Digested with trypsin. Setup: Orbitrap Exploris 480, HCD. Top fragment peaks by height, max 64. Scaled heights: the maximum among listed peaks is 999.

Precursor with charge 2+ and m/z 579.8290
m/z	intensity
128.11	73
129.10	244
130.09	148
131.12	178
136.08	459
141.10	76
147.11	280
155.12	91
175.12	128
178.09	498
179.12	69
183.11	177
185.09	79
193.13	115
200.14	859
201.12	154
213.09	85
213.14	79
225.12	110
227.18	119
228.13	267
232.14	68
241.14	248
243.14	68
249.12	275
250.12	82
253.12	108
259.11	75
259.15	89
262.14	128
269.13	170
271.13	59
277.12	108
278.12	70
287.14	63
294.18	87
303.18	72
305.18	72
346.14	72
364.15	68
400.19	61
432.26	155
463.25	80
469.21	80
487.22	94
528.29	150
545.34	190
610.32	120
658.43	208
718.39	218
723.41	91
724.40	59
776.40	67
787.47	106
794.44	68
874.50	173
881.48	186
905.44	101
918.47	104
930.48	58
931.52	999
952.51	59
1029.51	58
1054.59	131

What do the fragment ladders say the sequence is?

At charge 2+, a precursor m/z of 579.8290 gives a neutral mass of 1157.643 Da.

We read the y series from the C-terminus, starting from water plus a proton (19.018):
y1 175.12: +156.10 = R
y2 232.14: +57.02 = G
y4 432.26: +200.12 = a gap consistent with L/I + S, or T + V
y5 545.34: +113.08 = L/I
y6 658.43: +113.09 = L/I
y7 787.47: +129.04 = E
y8 874.50: +87.03 = S
y9 931.52: +57.02 = G
What is left from the last y ion to MH+: 227.13 = a gap consistent with A + R, or L/I + N, or Q + V

These steps get as far as {227.13}GSELL{200.12}GR, leaving the gaps open. Mass does not tell L from I, so L stands for either.

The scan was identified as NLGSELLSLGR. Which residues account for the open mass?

NL accounts for the 227.13 gap (calc. 227.127).
SL accounts for the 200.12 gap (calc. 200.116).
Calculated mass 1157.640 Da; observed 1157.643 Da.

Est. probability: 0.99
Annotated peaks:
931.52: y9
200.14: a2
228.13: b2
658.43: y6
545.34: y5
874.50: y8
432.26: y4
175.12: y1
787.47: y7
232.14: y2